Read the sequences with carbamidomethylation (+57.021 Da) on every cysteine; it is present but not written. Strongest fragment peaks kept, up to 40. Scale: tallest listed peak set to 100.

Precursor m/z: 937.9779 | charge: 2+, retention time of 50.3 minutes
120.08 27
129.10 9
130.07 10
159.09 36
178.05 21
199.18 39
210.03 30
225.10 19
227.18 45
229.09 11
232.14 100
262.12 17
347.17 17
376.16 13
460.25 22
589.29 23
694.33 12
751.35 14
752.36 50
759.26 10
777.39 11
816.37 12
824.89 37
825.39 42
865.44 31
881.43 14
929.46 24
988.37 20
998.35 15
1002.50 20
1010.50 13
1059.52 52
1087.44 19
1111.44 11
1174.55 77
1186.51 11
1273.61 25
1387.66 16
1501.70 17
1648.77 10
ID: ILFNNVDGHLYELDGR, 0.99
PTMs: none
Calculated monoisotopic mass: 1873.9323 Da
Intensity explained: 78%
Bond coverage: 14 of 15
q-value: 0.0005
Protein: Ubiquitin carboxyl-terminal hydrolase isozyme L1 (UCHL1, P09936)
Location: 163-178
Protein's organism: Homo sapiens
Neutral mass: 1873.941 Da
Order not shown by the fragments: G15-R16
Interpreted peaks: y2 (232.14) | y10 (1174.55) | y9 (1059.52) | y6 (752.36) | b2 (227.18) | y14^2+ isotope (825.39) | a2 (199.18) | y14^2+ (824.89) | y7 (865.44) | immonium F (120.08) | y11 (1273.61) | prec-NH3^2+ (929.46) | y5 (589.29) | y4 (460.25) | y8 (1002.50) | y13 (1501.70) | internal-FN (262.12) | y3 (347.17) | y12 (1387.66) | y13^2+ (751.35) | y15^2+ (881.43) | b9 (1010.50) | internal-FNN (376.16) | y12^2+ (694.33) | y14-NH3^2+ (816.37) | internal-NN (229.09) | y14 (1648.77)

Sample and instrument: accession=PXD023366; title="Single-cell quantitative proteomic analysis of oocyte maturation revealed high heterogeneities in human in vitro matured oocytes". The sample was sourced from Homo sapiens. Sample conditions: material: oocyte (single cell); time: metaphase II; treatment: in vitro maturation. Proteolysis was carried out with trypsin. Spectra were recorded on Q Exactive HF using HCD fragmentation.